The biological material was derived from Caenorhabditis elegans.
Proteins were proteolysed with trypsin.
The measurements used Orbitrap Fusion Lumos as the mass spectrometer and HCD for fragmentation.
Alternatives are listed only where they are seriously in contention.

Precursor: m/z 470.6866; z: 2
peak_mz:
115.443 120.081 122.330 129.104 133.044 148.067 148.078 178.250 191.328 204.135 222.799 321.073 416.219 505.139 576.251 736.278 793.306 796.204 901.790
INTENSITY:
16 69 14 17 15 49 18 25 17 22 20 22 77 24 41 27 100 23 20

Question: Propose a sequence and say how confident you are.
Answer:
- FGC[Carbamidomethyl]C[Carbamidomethyl]PDGK [99%]

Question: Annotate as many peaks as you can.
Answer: y(7)+ at 793.306, y(4)+ at 416.219, F immonium at 120.081, y(5)+ at 576.251, y(6)+ at 736.278, y(2)+ at 204.135, int. C[Carbamidomethyl]C[Carbamidomethyl] at 321.073, y(1)-H2O+ at 129.104, C(cam) immonium at 133.044